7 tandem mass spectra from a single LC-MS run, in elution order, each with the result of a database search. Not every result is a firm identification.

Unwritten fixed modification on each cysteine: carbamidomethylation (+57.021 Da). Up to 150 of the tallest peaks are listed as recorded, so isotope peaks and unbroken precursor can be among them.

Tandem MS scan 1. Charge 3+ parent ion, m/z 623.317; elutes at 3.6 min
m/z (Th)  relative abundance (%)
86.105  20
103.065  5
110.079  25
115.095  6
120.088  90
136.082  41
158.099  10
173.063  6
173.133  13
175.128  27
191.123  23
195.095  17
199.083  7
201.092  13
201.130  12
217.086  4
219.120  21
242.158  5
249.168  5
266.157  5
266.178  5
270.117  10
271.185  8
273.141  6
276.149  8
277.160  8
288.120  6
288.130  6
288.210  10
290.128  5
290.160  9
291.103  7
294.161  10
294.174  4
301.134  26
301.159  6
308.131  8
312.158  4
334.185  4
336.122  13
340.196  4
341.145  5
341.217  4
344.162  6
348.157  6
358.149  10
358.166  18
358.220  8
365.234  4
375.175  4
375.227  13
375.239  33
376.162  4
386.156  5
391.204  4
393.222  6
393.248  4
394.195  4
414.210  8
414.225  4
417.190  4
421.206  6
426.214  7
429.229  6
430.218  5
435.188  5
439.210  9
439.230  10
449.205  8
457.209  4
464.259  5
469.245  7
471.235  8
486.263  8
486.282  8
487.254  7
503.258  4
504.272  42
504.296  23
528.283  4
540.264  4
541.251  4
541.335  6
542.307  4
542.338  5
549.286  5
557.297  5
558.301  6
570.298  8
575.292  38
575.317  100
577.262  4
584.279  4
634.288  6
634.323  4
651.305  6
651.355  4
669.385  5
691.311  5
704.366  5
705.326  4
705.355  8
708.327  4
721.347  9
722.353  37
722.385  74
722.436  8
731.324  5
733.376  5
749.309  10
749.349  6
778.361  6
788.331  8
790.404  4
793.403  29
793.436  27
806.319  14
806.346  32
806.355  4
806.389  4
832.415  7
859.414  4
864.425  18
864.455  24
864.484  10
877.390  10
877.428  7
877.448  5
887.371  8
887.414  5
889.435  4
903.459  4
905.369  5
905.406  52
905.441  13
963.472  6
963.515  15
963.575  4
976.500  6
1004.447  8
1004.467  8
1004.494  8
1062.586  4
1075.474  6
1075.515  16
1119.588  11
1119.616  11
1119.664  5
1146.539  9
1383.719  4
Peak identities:
375.239 → y3 +SLR
504.272 → y4 +E
575.317 → y5 +A
722.385 → y6 +F
864.455 → y8 +AA
963.515 → y9 +V
1062.586 → y10 +V
1119.616 → y11 +G
486.263 → y4-18
487.254 → y4-17
557.297 → y5-18
704.366 → y6-18
705.355 → y6-17
731.324 → b6-17
788.331 → b7-17
887.414 → b8-17
288.120 → internal AES
341.217 → internal VVAA
348.157 → internal FAE
358.149 → internal YHG
393.222 → internal HGVV
435.188 → internal FAES
471.235 → internal LYHG
558.301 → y5-18 isotope
ID: NGYLYHGVVAAFAESLR selected as M+1 (90%)
Mods: none
Elemental formula: C86H127N23O24
Explained intensity: 24%

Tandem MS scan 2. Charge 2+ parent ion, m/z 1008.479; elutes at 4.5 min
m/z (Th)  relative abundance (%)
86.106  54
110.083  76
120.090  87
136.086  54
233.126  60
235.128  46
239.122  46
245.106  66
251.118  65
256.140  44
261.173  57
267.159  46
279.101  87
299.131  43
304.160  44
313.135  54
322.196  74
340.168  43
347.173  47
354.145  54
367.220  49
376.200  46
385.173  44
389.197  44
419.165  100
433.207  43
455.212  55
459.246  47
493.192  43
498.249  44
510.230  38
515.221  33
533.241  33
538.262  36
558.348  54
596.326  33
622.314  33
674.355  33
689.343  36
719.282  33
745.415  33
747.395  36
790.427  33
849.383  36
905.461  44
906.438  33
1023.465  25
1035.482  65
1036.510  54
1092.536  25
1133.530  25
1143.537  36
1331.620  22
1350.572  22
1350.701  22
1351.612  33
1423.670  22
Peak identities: -
ID: not identified

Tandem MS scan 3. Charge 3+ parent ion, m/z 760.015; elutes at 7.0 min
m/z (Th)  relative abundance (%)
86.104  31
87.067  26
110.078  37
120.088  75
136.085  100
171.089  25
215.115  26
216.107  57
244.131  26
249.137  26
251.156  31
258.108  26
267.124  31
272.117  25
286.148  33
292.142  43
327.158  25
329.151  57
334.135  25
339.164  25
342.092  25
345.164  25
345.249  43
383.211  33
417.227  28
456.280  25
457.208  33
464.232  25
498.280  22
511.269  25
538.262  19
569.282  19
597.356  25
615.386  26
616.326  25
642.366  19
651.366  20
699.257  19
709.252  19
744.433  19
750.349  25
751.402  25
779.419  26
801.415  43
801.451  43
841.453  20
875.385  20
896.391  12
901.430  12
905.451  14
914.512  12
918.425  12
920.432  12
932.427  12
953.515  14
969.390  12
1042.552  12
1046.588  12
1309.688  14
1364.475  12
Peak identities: -
ID: no confident match

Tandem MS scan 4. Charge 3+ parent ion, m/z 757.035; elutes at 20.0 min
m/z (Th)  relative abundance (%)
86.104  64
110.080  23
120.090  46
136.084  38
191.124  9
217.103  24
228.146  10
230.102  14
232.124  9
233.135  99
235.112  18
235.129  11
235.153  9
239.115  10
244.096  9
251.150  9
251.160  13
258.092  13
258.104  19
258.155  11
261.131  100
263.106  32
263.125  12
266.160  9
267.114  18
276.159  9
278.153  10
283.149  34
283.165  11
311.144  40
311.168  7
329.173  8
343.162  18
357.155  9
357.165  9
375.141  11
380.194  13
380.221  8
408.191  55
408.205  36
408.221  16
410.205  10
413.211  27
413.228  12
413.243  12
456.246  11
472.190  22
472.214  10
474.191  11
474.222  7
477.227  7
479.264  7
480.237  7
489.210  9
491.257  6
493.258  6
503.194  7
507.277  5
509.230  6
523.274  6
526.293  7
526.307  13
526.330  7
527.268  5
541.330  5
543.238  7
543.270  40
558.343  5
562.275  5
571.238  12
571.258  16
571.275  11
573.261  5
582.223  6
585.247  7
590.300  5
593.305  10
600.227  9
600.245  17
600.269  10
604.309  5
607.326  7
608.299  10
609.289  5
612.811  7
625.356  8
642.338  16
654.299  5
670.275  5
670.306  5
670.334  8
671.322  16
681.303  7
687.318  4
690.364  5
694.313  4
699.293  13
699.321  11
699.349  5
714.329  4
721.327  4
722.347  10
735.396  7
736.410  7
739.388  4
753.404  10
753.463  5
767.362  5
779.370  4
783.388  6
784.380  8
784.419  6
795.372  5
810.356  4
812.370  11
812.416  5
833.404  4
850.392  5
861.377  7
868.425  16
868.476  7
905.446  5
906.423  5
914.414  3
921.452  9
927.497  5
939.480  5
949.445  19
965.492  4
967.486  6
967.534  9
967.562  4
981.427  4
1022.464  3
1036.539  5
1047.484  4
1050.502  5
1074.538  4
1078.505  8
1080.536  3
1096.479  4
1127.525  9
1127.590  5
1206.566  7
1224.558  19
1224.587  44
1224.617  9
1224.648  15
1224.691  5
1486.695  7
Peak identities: -
ID: unknown

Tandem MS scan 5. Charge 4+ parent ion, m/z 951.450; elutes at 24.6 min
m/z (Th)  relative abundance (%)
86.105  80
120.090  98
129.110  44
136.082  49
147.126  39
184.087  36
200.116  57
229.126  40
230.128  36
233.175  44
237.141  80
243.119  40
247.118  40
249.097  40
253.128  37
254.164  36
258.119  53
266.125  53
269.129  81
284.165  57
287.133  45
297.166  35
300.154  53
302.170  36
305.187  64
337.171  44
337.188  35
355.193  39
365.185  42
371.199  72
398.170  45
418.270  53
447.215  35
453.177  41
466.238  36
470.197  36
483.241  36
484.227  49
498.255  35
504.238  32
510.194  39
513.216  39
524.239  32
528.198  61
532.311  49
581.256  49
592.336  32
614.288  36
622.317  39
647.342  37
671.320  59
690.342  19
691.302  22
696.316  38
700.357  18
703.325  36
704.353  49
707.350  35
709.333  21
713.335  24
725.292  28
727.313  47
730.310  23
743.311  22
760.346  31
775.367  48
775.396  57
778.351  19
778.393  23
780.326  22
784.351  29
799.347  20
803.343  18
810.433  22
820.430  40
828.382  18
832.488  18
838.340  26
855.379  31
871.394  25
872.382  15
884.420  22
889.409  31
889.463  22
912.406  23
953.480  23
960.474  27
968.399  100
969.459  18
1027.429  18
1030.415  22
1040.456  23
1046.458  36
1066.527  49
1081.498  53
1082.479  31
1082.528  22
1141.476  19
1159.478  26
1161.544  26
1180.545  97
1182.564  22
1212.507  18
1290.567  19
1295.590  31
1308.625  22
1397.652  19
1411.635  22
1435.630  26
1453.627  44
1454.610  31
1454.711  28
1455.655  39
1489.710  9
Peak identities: -
ID: unknown

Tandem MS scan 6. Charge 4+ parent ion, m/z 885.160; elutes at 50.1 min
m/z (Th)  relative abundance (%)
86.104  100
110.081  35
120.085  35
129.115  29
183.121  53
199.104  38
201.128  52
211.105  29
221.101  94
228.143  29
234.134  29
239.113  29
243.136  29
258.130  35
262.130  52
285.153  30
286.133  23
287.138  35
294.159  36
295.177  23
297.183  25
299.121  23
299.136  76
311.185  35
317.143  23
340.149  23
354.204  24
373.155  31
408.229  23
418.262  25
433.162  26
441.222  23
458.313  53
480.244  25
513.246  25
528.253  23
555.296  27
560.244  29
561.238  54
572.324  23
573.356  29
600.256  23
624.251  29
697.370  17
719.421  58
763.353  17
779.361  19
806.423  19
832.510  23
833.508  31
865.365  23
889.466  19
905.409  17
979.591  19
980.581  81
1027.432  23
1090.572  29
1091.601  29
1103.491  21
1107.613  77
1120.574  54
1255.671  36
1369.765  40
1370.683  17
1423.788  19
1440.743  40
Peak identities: -
ID: no confident match

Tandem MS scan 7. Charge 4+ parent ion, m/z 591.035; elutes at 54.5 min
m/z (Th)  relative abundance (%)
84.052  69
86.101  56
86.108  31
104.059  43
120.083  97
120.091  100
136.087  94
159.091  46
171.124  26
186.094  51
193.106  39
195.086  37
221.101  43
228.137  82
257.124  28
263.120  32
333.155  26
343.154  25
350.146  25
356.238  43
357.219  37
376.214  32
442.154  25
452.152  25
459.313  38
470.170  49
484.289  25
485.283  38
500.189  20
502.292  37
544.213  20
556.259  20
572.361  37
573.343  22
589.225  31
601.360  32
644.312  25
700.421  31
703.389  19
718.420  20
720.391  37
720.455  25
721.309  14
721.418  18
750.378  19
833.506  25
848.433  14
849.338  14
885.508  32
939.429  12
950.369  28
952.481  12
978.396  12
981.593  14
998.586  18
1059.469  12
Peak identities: -
ID: unknown

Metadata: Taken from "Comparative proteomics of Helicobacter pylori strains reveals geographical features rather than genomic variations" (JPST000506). The sample: organism: Helicobacter pylori. Enzyme used for proteolysis: trypsin.